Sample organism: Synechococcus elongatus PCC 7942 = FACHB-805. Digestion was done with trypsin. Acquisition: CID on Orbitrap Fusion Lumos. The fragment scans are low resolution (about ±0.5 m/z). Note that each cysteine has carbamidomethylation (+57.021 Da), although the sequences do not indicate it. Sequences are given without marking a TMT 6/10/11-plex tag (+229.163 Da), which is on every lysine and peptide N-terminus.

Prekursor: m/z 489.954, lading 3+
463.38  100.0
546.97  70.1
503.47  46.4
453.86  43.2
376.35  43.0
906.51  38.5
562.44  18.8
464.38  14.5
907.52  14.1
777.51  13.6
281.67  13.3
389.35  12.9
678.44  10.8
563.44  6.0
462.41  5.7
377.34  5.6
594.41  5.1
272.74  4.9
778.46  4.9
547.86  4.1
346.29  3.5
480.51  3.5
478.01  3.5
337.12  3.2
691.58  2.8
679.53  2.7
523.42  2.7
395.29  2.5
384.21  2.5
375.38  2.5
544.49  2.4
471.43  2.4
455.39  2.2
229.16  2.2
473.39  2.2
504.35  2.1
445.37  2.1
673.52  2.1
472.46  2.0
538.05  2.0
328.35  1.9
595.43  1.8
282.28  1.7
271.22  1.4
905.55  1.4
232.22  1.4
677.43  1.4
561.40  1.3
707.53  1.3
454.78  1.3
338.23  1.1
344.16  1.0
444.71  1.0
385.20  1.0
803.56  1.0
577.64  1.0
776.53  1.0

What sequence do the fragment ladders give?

At charge 3+, a precursor m/z of 489.954 gives a neutral mass of 1466.840 Da.

The y ladder begins at 19.018 (water plus a proton) and is read from the C-terminus:
y1 376.35: +357.33 = K(+229.16)
y2 463.38: +87.03 = S
y3 562.44: +99.06 = V
y4 691.58: +129.14 = E
y6 905.55: +213.97 = a gap, perhaps D + V, or L/I + T
Subtract the last y ion from the whole peptide (MH+): 562.30 = a gap, perhaps F + W, or M(+15.99) + W, after taking off the terminal +229.16

Reading from the N-terminal end, the b series starts at a proton (1.007):
b 678.44: +677.43 = a gap, not read here
b 777.51: +99.07 = V
b 906.51: +129.00 = E
From the end of the b ladder to the whole peptide (MH+, less water): 543.33 = a gap, perhaps K(+229.16) + W

Between the cleavages of b 678.44 and y 905.55, by the precursor mass: 115.14 = D

The steps fix [562.30]DVEVSK, where a mass stands for residues that they leave open.

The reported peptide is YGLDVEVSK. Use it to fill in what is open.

- (tmt)-YGL: calculated 562.332, observed 562.30
The peptide's calculated mass is 1466.839 Da.

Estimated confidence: very high
Identified fragments:
y2 463.38
b8^2 546.97
b7^2 503.47
y1 376.35
b6 906.51
y3 562.44
y2 iso1 464.38
b6 iso1 907.52
b5 777.51
y3^2 281.67
b5^2 389.35
b4 678.44
y1 iso1 377.34
b5 iso1 778.46
y4^2 346.29
y4 691.58
b4 iso1 679.53
y3-H2O 544.49
y4-H2O 673.52
y6 905.55